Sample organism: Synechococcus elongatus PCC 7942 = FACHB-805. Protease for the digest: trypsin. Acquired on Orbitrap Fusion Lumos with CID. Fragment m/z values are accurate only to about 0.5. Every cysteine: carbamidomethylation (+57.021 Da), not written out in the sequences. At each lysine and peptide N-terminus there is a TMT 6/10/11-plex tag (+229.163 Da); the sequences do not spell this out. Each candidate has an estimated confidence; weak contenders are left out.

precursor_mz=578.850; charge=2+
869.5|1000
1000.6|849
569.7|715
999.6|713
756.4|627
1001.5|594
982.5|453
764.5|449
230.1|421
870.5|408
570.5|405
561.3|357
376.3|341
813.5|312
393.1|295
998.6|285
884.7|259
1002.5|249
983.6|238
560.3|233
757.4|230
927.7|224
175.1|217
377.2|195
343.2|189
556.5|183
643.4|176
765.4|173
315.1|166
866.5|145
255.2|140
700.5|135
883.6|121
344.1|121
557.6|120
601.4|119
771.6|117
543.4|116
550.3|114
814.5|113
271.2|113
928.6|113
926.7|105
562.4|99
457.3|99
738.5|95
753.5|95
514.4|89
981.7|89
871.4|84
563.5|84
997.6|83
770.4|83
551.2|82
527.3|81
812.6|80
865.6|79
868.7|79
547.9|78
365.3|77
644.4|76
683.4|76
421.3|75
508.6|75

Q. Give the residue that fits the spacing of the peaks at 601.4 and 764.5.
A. The separation is 163.1, consistent with tyrosine (Y) at residue mass 163.1.

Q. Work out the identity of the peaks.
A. 175.1 (y(1)), 514.4 (y(4)), 601.4 (y(5)), 764.5 (y(6)), 393.1 (b(1)), 643.4 (b(3)), 756.4 (b(4)), 869.5 (b(5)), 982.5 (b(6)), 738.5 (b(4)-H2O), 365.3 (a(1)), 569.7 (p-H2O 2+), 644.4 (b(3) isotope), 757.4 (b(4) isotope), 765.4 (y(6) isotope), 870.5 (b(5) isotope), 983.6 (b(6) isotope)

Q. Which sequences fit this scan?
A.
1) YYSLLLR | 99%

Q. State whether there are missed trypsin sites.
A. No.

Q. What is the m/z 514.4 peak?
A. m/z: 514.4 | Ion: y(4) | Description: the last 4 residues (LLLR), charge 1+

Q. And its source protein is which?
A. DUF8166 domain-containing protein (Synpcc7942_0602, Q31QN5), residues 146 to 152.

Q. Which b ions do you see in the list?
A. b1, b3, b4, b5 and b6.